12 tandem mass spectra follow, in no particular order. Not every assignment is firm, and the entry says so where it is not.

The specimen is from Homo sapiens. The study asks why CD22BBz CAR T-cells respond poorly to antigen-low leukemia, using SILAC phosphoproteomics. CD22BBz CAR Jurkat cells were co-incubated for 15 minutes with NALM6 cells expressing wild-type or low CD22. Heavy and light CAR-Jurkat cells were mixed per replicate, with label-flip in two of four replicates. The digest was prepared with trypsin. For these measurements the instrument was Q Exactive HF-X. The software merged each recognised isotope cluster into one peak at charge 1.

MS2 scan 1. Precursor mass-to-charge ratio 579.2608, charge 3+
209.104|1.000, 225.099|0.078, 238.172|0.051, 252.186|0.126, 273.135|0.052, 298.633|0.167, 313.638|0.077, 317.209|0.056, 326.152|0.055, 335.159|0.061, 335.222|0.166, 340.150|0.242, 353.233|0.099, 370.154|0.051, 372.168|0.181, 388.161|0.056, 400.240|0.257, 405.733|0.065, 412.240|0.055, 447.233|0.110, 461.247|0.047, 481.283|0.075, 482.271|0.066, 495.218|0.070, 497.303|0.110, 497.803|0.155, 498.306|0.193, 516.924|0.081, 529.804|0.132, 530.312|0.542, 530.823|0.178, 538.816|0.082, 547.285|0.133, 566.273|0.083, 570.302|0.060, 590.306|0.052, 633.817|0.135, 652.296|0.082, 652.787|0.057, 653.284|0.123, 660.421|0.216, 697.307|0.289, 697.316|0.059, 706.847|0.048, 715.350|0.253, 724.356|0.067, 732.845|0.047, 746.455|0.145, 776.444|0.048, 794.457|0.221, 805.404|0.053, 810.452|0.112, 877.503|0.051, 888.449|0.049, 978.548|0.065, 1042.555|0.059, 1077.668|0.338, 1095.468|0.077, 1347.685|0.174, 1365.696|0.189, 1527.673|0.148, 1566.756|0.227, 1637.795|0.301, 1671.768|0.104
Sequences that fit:
#1 AHYSHTMPM[Oxidation]R[Label:13C(6)]S[Phospho]PSK[Label:2H(4)] 0.80
#2 AHYSHTM[Oxidation]PMR[Label:13C(6)]S[Phospho]PSK[Label:2H(4)] 0.20
Too few site-determining ions to place the modification firmly.
From protein: Neuron navigator 1 (NAV1, Q8NEY1); Location: 352-365; Protein's organism: Homo sapiens
Assignments for the leading candidate:
  238.172 y2
  335.222 y3
  1527.673 y12
  209.104 b2
  372.168 b3
  298.633 b5²⁺
  697.307 b6
  810.452 y7-H3PO4
  405.733 y7-H3PO4²⁺
  590.306 y10-H3PO4²⁺
  633.817 y11-H3PO4²⁺
  715.350 y12-H3PO4²⁺
  1566.756 y13-H3PO4
  340.150 b6-H2O²⁺
  652.296 b11-H3PO4²⁺
  370.154 int. HTM
  388.161 int. HYS

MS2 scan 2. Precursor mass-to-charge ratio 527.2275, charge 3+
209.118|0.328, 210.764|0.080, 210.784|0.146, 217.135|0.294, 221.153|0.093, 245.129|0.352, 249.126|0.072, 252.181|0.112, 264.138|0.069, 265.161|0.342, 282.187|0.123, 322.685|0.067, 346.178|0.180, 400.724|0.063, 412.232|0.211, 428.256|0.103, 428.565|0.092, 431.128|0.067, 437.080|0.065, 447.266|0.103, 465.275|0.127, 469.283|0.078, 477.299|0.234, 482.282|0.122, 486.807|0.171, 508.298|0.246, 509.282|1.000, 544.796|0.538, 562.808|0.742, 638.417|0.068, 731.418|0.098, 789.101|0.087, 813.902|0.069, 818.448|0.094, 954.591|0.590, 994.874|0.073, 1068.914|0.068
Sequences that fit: no peptide assigned

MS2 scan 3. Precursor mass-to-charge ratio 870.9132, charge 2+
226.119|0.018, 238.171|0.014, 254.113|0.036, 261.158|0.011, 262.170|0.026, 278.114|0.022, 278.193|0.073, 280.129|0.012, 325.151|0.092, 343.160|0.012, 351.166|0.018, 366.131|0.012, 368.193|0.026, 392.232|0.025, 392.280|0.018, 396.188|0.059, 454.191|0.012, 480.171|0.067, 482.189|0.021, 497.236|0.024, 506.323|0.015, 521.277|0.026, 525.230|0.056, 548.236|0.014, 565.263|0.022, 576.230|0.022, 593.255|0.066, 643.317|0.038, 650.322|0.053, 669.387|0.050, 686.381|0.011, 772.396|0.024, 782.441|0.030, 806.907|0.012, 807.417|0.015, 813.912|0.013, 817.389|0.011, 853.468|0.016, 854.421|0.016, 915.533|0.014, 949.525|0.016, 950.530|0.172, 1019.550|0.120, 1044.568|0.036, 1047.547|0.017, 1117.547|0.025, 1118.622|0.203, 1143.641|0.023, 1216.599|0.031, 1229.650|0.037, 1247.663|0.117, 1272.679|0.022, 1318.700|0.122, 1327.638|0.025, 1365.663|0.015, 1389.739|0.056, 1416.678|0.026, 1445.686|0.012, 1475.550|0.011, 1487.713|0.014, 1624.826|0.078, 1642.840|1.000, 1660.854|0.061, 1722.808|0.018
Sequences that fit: not identified

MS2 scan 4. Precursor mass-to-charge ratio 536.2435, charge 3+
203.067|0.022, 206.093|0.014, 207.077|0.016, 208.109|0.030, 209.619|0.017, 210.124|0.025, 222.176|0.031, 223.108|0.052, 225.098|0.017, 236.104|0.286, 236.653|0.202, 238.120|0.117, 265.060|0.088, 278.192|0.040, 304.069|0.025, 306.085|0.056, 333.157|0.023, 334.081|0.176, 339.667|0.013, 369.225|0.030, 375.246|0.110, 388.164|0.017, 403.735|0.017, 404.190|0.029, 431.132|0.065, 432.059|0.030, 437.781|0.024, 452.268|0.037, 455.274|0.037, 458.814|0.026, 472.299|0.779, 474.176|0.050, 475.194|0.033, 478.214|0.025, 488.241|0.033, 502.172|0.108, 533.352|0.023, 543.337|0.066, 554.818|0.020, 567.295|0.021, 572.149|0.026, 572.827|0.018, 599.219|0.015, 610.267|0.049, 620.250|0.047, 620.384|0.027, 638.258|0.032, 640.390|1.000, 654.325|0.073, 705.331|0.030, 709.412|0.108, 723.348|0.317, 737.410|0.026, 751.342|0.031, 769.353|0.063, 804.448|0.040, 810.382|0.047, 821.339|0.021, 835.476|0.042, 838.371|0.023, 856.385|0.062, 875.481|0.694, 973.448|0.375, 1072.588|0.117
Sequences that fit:
#1 YSHSYLSDSDTEAK[Label:2H(4)] 0.90
Calculated mass: 1605.7097 Da; Explained intensity: 15%; From protein: Unconventional myosin-XVIIIa (MYO18A, Q92614); Location: 2035-2048; Protein's organism: Homo sapiens
Assignments:
  222.176 y2
  452.268 y4
  567.295 y5
  654.325 y6
  769.353 y7
  856.385 y8
  388.164 b3
  475.194 b4
  638.258 b5
  751.342 b6
  838.371 b7
  620.250 b5-H2O
  223.108 a2
  610.267 a5
  723.348 a6
  810.382 a7

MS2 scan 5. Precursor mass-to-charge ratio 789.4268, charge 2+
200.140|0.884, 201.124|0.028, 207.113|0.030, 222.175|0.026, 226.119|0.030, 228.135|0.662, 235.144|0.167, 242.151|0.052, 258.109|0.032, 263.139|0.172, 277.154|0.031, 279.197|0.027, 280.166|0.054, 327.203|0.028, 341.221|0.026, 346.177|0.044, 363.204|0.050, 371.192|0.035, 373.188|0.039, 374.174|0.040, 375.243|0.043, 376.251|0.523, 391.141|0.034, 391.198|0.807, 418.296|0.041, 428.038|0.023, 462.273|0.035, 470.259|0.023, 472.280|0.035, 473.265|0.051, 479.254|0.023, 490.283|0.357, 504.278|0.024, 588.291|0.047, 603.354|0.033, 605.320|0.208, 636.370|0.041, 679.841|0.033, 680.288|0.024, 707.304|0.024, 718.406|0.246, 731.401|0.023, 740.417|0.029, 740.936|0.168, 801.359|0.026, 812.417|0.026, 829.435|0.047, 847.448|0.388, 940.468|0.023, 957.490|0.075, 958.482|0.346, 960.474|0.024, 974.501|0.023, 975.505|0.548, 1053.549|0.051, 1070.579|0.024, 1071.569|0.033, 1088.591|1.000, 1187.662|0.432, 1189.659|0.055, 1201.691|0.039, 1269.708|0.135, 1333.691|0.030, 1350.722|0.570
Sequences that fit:
#1 NIYVLQELDNPGAK[Label:2H(4)] 0.99
Calculated mass: 1576.8399 Da; Explained intensity: 84%; From protein: X-ray repair cross-complementing protein 6 (XRCC6, P12956); Location: 101-114; Protein's organism: Homo sapiens
Assignments:
  222.175 y2
  279.197 y3
  376.251 y4
  605.320 y6
  718.406 y7
  847.448 y8
  975.505 y9
  1088.591 y10
  1187.662 y11
  1350.722 y12
  228.135 b2
  391.198 b3
  603.354 b5
  731.401 b6
  473.265 y5-NH3
  588.291 y6-NH3
  829.435 y8-H2O
  957.490 y9-H2O
  958.482 y9-NH3
  479.254 y9-H2O²⁺
  1070.579 y10-H2O
  1071.569 y10-NH3
  1333.691 y12-NH3
  373.188 b3-H2O
  374.174 b3-NH3
  200.140 a2
  363.204 a3
  226.119 int. PGA
  235.144 int. YV-CO
  242.151 int. LQ
  258.109 int. QE
  263.139 int. YV
  277.154 int. IY
  341.221 int. VLQ
  371.192 int. LQE
  470.259 int. VLQE

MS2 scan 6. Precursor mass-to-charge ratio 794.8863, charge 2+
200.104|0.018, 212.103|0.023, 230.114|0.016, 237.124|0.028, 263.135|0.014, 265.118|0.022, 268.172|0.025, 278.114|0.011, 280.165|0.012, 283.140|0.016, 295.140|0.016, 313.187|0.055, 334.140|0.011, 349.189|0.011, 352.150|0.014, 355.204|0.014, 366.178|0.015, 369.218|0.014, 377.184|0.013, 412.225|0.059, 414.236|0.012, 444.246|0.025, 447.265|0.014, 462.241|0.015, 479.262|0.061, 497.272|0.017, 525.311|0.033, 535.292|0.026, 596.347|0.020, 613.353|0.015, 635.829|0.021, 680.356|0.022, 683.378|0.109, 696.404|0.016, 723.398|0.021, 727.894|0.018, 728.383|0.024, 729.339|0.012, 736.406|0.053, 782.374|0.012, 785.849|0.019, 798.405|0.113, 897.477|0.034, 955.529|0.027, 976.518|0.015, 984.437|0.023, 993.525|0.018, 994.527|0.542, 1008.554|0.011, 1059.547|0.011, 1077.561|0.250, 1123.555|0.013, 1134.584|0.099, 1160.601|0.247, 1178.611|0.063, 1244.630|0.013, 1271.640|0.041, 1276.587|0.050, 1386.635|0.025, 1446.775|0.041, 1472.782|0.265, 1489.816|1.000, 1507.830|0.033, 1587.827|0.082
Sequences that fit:
#1 LAQTT[Phospho]PVDSALGSSR[Label:13C(6)] 0.99
Calculated mass: 1587.7601 Da; Explained intensity: 36%; From protein: DNA-binding protein RFX7 (RFX7, Q2KHR2); Location: 984-998; Protein's organism: Homo sapiens
Assignments:
  268.172 y2
  355.204 y3
  412.225 y4
  525.311 y5
  596.347 y6
  683.378 y7
  798.405 y8
  897.477 y9
  994.527 y10
  1276.587 y12
  313.187 b3
  414.236 b4
  976.518 y10-H2O
  1077.561 y11-H3PO4
  1178.611 y12-H3PO4
  1386.635 y13-H2O
  729.339 y14-H2O²⁺
  497.272 b5-H3PO4

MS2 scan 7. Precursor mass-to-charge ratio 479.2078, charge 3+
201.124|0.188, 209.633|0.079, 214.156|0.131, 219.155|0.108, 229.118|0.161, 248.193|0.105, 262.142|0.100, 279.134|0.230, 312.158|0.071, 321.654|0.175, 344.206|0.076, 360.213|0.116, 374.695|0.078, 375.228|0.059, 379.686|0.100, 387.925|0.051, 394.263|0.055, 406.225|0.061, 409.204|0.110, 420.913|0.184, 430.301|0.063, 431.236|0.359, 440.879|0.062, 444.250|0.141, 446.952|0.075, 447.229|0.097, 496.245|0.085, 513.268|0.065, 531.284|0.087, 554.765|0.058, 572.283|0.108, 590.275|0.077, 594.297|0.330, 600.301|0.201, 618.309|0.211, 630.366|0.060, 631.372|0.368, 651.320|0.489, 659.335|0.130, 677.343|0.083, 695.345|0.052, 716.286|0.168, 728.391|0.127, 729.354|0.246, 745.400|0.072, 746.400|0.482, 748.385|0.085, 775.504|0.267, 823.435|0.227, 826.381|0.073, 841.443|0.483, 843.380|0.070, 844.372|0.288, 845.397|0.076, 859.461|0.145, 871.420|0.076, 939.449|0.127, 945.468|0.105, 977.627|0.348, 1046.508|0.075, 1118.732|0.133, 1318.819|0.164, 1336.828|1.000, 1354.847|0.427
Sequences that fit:
#1 GHPTQS[Phospho]PGYSYR[Label:13C(6)] 0.95
#2 GHPT[Phospho]QSPGYSYR[Label:13C(6)] 0.05
Too few site-determining ions to place the modification firmly.
Calculated mass: 1434.6025 Da; Explained intensity: 18%; From protein: Histone-lysine N-methyltransferase SETD5 (SETD5, Q9C0A6); Location: 1264-1275; Protein's organism: Homo sapiens
Assignments for the leading candidate:
  344.206 y2
  431.236 y3
  594.297 y4
  651.320 y5
  748.385 y6
  374.695 y6²⁺
  409.204 y7-H3PO4²⁺
  945.468 y8-H3PO4
  1046.508 y9-H3PO4
  572.283 y10-H3PO4²⁺
  590.275 b6-H3PO4

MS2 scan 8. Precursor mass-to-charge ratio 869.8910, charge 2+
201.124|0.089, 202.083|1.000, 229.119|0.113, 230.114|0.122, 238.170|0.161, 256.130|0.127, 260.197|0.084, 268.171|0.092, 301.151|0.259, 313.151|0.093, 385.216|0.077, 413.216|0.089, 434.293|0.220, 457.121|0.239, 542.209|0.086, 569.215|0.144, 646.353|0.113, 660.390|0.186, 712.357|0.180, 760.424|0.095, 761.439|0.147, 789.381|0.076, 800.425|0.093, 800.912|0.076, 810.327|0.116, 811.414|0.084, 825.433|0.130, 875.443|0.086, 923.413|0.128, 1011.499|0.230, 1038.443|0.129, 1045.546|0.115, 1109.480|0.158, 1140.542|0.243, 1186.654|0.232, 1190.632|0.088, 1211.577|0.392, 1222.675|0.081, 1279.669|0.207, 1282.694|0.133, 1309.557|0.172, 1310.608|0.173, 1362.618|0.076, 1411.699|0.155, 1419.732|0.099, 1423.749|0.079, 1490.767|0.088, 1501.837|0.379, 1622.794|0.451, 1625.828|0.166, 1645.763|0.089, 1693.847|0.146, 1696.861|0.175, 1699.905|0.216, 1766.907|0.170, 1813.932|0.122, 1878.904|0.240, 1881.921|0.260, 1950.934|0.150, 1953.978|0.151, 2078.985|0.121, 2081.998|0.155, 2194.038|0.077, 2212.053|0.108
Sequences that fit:
#1 QTTVAEADIFNNS[Phospho]SR[Label:13C(6)] 0.90
#2 QTTVAEADIFNNSS[Phospho]R[Label:13C(6)] 0.05
Too few site-determining ions to place the modification firmly.
Calculated mass: 1737.7666 Da; Explained intensity: 22%; From protein: SMC5-SMC6 complex localization factor protein 2 (SLF2, Q8IX21); Location: 200-214; Protein's organism: Homo sapiens
Assignments for the leading candidate:
  268.171 y2
  810.327 y6
  923.413 y7
  1038.443 y8
  1109.480 y9
  1309.557 y11
  230.114 b2
  712.357 y6-H3PO4
  825.433 y7-H3PO4
  1011.499 y9-H3PO4
  1140.542 y10-H3PO4
  1211.577 y11-H3PO4
  1411.699 y13-H3PO4
  313.151 b3-H2O

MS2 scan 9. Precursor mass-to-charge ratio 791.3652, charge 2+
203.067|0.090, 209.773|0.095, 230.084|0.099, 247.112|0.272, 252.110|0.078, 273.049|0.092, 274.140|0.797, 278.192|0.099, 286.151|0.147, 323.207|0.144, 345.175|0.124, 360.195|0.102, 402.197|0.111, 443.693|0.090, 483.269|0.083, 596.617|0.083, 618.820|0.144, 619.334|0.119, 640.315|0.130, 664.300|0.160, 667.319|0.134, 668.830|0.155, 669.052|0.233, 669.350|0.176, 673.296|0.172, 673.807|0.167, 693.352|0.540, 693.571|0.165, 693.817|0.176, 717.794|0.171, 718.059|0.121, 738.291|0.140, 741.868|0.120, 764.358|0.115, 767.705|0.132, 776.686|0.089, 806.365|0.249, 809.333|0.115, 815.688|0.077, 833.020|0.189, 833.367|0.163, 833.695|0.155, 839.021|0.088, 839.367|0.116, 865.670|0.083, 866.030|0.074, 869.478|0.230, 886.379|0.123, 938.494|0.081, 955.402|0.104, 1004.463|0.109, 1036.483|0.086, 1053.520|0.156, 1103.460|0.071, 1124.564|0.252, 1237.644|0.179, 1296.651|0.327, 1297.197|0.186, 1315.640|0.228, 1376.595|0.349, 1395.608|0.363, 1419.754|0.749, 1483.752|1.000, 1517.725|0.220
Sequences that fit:
#1 VM[Oxidation]LADS[Phospho]PR[Label:13C(6)]EESNK[Label:2H(4)] 0.85
Calculated mass: 1580.7151 Da; Explained intensity: 14%; From protein: RNA-binding protein 45 (RBM45, Q8IUH3); Location: 459-471; Protein's organism: Homo sapiens
Assignments:
  869.478 y7
  1036.483 y8
  247.112 b2
  360.195 b3
  938.494 y8-H3PO4
  1053.520 y9-H3PO4
  1124.564 y10-H3PO4
  1237.644 y11-H3PO4
  619.334 y11-H3PO4²⁺
  955.402 b8-NH3
  667.319 b12-H3PO4²⁺

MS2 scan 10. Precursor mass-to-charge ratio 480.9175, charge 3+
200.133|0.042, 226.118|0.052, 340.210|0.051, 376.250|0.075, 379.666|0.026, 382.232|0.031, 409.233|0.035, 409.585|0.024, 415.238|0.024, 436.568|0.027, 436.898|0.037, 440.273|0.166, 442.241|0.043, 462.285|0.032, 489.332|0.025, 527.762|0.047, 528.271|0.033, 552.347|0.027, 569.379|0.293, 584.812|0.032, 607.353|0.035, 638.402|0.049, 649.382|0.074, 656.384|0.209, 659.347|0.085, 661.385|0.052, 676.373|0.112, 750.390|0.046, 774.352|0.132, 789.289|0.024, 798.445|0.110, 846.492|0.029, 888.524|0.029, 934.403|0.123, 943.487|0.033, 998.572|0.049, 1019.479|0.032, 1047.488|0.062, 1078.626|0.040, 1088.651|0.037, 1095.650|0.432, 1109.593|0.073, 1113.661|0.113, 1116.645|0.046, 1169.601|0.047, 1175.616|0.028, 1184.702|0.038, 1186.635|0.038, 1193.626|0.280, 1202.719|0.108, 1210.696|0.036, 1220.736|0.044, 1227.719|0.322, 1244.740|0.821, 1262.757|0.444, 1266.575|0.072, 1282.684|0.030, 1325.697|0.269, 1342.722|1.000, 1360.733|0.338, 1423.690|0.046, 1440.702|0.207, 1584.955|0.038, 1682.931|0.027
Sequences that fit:
#1 QDAQSLHGDIPQK[Label:2H(4)] 0.75
Assignments:
  376.250 y3
  489.332 y4
  661.385 y6
  798.445 y7
  998.572 y9
  1109.593 y10-NH3
  934.403 b9-H2O
  1047.488 b10-H2O

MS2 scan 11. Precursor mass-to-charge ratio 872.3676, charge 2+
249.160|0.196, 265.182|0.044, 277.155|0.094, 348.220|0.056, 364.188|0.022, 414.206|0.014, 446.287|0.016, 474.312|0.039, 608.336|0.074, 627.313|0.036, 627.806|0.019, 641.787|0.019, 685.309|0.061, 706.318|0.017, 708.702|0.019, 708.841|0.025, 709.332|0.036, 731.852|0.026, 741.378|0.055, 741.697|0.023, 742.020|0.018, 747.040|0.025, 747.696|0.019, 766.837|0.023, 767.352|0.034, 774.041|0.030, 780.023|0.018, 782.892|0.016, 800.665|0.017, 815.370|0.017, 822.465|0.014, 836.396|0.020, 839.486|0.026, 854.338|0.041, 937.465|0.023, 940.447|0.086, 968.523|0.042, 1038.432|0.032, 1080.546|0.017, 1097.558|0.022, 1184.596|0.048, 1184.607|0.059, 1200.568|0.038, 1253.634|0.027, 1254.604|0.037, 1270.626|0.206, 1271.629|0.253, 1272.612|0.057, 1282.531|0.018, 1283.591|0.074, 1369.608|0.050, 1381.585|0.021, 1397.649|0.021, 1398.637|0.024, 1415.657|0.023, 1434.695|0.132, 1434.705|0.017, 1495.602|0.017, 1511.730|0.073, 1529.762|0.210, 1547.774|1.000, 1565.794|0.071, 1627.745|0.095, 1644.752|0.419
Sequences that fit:
#1 LYSSEES[Phospho]R[Label:13C(6)]PYT[Phospho]NK[Label:2H(4)] 0.70
#2 LYSS[Phospho]EESR[Label:13C(6)]PYT[Phospho]NK[Label:2H(4)] 0.30
Too few site-determining ions to place the modification firmly.
From protein: Cyclin-dependent kinase 13 (CDK13, Q14004); Location: 861-873; Protein's organism: Homo sapiens
Assignments for the leading candidate:
  265.182 y2
  706.318 y5
  277.155 b2
  364.188 b3
  1038.432 b8
  348.220 y3-H3PO4
  608.336 y5-H3PO4
  937.465 y7-H3PO4
  641.787 y10-H3PO4²⁺
  1369.608 y11-H3PO4
  685.309 y11-H3PO4²⁺
  766.837 y12-H3PO4²⁺
  940.447 b8-H3PO4
  1200.568 b10-H3PO4
  1381.585 b11-H3PO4
  249.160 a2

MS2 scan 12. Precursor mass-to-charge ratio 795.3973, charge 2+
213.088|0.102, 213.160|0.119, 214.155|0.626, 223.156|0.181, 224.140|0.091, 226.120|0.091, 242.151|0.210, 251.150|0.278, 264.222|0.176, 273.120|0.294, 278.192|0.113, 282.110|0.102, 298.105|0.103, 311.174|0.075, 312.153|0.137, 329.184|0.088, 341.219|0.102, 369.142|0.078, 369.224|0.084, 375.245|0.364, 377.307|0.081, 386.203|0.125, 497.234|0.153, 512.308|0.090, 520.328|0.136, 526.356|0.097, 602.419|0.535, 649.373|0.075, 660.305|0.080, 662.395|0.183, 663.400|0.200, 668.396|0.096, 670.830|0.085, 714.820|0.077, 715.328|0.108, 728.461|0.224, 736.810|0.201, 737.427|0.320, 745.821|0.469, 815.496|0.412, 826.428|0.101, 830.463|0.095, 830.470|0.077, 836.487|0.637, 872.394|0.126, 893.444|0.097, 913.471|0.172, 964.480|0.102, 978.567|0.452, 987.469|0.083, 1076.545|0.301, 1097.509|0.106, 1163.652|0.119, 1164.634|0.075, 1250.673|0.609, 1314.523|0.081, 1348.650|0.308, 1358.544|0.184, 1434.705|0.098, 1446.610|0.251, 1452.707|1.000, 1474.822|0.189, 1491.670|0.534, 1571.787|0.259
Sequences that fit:
#1 QISGQYSGS[Phospho]PQLLK[Label:2H(4)] 0.98
Calculated mass: 1588.7800 Da; Explained intensity: 41%; From protein: Dedicator of cytokinesis protein 7 (DOCK7, Q96N67); Location: 22-35; Protein's organism: Homo sapiens
Assignments:
  264.222 y2
  377.307 y3
  602.419 y5
  826.428 y7
  913.471 y8
  1076.545 y9
  1348.650 y12
  242.151 b2
  329.184 b3
  386.203 b4
  728.461 y7-H3PO4
  815.496 y8-H3PO4
  978.567 y9-H3PO4
  1163.652 y11-H3PO4
  1250.673 y12-H3PO4
  224.140 b2-H2O
  311.174 b3-H2O
  312.153 b3-NH3
  497.234 b5-NH3
  660.305 b6-NH3
  214.155 a2
  273.120 int. SGQ